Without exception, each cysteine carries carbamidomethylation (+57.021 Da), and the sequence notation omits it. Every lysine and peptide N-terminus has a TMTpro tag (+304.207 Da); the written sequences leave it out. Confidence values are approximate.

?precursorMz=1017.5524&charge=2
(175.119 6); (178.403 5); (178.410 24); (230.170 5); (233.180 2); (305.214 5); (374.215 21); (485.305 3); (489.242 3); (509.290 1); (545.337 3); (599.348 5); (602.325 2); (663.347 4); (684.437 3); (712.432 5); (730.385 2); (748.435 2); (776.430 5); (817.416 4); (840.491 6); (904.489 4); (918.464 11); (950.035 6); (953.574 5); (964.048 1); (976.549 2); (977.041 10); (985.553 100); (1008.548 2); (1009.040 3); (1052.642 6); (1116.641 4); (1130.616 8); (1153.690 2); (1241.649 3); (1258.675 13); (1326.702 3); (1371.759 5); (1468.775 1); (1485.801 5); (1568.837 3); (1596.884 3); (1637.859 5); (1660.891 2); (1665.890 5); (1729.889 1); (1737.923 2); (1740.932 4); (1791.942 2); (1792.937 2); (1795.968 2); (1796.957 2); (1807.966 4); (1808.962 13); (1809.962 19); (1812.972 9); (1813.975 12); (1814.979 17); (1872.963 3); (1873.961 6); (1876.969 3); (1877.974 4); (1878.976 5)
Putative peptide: PM(ox)NIQLVTSQIDAQR
Probability correct: 95%
Precursor error: +0.1 ppm; Matched intensity: 58%; Bond coverage: 11 of 14; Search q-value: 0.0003; Species: Homo sapiens
Ion assignments: 985.553 prec-CH4SO++; 374.215 y3; 1258.675 y11; 918.464 y8; 1130.616 y10; 840.491 b5-CH4SO; 1052.642 b7-CH4SO; 175.119 y1; 1485.801 y13; 305.214 whole tag; 1371.759 y12; 776.430 b4; 599.348 b3-CH4SO; 712.432 b4-CH4SO; 953.574 b6-CH4SO; 1116.641 b7; 904.489 b5; 663.347 b3; 817.416 y7; 1009.040 prec-NH3++; 1241.649 y11-NH3; 489.242 y4; 1568.837 y14-CH4SO; 1596.884 b12-CH4SO; 485.305 b2-CH4SO; 748.435 a4; 730.385 y6; 1153.690 b8-CH4SO; 1008.548 prec-H2O++; 602.325 y5; 1660.891 b12; 1468.775 y13-NH3

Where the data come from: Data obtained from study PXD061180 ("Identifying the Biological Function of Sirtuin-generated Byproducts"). Sampled organism(s): Homo sapiens. Sample details: strain: HCT116; material: cell lysate; extract: soluble fraction after 48-58 °C heat gradient; multiplexed treatments: water control, O-acetyl-ADP-ribose, ADP-ribose, nicotinamide, NAD, AMP (1 mM each). Cleaved with trypsin. Fragmentation was carried out by HCD, with Orbitrap Fusion Lumos as the instrument.